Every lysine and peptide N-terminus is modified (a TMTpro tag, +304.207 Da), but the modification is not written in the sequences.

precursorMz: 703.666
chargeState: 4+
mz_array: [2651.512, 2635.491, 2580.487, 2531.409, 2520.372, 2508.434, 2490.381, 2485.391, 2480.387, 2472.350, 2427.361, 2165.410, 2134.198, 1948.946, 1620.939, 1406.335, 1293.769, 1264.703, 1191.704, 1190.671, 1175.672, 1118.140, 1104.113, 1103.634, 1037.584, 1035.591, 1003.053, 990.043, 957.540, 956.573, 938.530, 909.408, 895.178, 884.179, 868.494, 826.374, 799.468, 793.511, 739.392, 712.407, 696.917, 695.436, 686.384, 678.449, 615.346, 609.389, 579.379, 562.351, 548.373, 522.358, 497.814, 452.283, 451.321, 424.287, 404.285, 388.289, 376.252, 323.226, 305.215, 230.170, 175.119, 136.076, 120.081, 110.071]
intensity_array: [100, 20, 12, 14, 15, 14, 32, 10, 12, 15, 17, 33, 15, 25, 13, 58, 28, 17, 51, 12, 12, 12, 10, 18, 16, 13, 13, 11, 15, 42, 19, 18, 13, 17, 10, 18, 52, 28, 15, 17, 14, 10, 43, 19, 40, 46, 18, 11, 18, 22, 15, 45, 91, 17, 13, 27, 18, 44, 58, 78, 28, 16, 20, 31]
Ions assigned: 305.215 (whole tag); 376.252 (b1); 424.287 (b3-H2O^2); 451.321 (y1); 497.814 (b4^2); 562.351 (y2-NH3); 579.379 (y2); 678.449 (y3); 696.917 (b8^2); 1191.704 (y7); 1293.769 (b7); 1620.939 (b10); 2134.198 (b14)
Likeliest peptide: AKGEGIEVLDRDIEVQK
Certainty: 98%
Also possible: -
Monoisotopic mass: 2810.6323 Da; Matched intensity: 23%; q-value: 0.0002; Source protein: Liprin-beta-1 (Ppfibp1, Q8C8U0); Species: Mus musculus; Measured neutral mass: 2810.635 Da

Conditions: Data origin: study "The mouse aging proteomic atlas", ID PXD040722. Origin (species): Mus musculus. The sample: strain: C57BL/6J; genotype: wild type; mixed in run: ages 6, 15, 24 and 30 months. Enzyme used for proteolysis: trypsin. Instrument = Orbitrap Fusion Lumos.